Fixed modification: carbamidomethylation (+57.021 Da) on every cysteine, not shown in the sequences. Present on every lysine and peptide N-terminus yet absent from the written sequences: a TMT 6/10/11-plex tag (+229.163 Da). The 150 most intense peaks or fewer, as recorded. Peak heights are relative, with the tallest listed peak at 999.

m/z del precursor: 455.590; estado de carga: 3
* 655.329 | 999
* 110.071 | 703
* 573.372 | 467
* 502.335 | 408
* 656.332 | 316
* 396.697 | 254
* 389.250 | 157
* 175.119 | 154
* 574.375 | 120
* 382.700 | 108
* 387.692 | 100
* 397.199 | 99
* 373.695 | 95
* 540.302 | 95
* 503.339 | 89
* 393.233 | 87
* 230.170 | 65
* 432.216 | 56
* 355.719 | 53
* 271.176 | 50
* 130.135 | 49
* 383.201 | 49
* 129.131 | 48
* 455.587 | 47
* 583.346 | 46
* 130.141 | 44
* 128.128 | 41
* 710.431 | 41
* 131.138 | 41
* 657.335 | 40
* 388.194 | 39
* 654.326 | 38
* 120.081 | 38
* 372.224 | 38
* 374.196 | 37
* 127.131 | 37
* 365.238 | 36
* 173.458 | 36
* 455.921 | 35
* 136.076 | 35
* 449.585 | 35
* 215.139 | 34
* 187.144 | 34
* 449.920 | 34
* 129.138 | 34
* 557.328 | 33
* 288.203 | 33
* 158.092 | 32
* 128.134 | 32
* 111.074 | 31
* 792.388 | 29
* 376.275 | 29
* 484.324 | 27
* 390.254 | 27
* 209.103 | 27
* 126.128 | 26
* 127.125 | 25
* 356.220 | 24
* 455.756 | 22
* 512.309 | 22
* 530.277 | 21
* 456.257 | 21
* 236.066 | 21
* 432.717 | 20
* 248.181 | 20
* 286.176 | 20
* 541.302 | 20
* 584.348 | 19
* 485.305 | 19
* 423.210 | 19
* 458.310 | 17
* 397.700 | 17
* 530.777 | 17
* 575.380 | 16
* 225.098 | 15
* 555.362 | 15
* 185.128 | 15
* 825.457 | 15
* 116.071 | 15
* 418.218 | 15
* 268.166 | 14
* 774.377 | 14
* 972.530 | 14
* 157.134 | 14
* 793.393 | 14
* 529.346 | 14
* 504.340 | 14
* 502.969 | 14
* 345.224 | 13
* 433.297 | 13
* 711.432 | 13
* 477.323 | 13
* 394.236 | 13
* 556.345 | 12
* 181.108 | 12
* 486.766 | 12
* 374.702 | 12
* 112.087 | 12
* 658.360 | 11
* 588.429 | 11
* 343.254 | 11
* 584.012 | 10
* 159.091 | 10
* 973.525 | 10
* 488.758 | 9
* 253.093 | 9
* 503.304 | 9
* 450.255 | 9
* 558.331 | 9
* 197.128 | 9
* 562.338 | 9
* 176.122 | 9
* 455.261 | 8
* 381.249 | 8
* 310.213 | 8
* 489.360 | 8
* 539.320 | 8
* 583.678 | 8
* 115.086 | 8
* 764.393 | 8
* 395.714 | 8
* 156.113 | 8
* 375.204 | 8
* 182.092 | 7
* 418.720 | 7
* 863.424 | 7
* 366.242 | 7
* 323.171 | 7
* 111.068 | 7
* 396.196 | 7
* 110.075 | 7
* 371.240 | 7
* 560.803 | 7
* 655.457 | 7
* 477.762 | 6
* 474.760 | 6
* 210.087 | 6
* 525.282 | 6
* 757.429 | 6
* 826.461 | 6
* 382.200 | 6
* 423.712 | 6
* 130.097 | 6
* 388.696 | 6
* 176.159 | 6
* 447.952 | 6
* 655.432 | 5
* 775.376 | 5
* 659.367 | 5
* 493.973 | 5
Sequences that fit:
#1 YFDHALTLR, 99%
Mods: only the fixed ones
Molecular formula: C61[13C]4H98N15[15N]O16
Calculated monoisotopic mass: 1363.7451 Da
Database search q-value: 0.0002
From protein: Protein FAM91A1 (FAM91A1, Q658Y4)
Taxon: Homo sapiens
Order not shown by the fragments: none
Peak labels: 110.071 is imm. H; 111.074 is imm. H isotope; 112.087 is imm. R-NH3; 120.081 is imm. F; 126.128 is reporter ion; 127.125 is reporter ion; 127.131 is reporter ion; 128.128 is reporter ion; 128.134 is reporter ion; 129.131 is reporter ion; 129.138 is reporter ion; 130.135 is reporter ion; 130.141 is reporter ion; 131.138 is reporter ion; 136.076 is imm. Y; 157.134 is int(AL-CO); 158.092 is y1-NH3; 175.119 is y1; 176.122 is y1 isotope; 181.108 is int(HA-CO); 185.128 is int(AL); 187.144 is int(LT-CO); 197.128 is int(LT-H2O); 209.103 is int(HA); 215.139 is int(LT); 225.098 is int(DH-CO); 230.170 is tag ion; 253.093 is int(DH); 268.166 is int(ALT-H2O); 271.176 is y2-NH3; 286.176 is int(ALT); 288.203 is y2; 355.719 is y6²⁺; 356.220 is y6²⁺ isotope; 365.238 is a1; 366.242 is a1 isotope; 371.240 is y3-H2O; 372.224 is y3-NH3; 387.692 is b4-H2O²⁺; 388.194 is b4-H2O²⁺ isotope; 388.696 is b4-H2O²⁺ 2nd isotope; 389.250 is y3; 390.254 is y3 isotope; 393.233 is b1; 394.236 is b1 isotope; 396.697 is b4²⁺; 397.199 is b4²⁺ isotope; 397.700 is b4²⁺ 2nd isotope; 423.210 is b5-H2O²⁺; 423.712 is b5-H2O²⁺ isotope; 432.216 is b5²⁺; 432.717 is b5²⁺ isotope; 449.585 is p-H2O³⁺; 449.920 is p-H2O³⁺ isotope; 450.255 is p-H2O³⁺ 2nd isotope; 455.587 is p³⁺; 455.921 is p³⁺ isotope; 456.257 is p³⁺ 2nd isotope; 477.762 is y8-H2O²⁺; 484.324 is y4-H2O; 485.305 is y4-NH3; 486.766 is y8²⁺; 488.758 is b6²⁺; 502.335 is y4; 503.339 is y4 isotope; 504.340 is y4 2nd isotope; 512.309 is a2; 530.277 is b7-H2O²⁺; 530.777 is b7-H2O²⁺ isotope; 540.302 is b2; 541.302 is b2 isotope; 555.362 is y5-H2O; 556.345 is y5-NH3; 573.372 is y5; 574.375 is y5 isotope; 575.380 is y5 2nd isotope; 655.329 is b3; 656.332 is b3 isotope; 657.335 is b3 2nd isotope; 710.431 is y6; 711.432 is y6 isotope; 764.393 is a4; 774.377 is b4-H2O; 775.376 is b4-H2O isotope; 792.388 is b4; 793.393 is b4 isotope; 825.457 is y7; 826.461 is y7 isotope; 863.424 is b5; 972.530 is y8; 973.525 is y8 isotope

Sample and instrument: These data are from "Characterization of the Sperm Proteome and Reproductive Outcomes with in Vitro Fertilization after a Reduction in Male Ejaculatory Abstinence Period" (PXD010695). Sample organism: Homo sapiens. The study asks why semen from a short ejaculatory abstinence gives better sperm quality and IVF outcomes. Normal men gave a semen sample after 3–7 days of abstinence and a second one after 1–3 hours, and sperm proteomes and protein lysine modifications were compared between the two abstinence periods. Conditions of this sample: material: sperm from semen; clinical group: normal. Protease: trypsin. Fragment spectra were generated by HCD and measured on Orbitrap Fusion.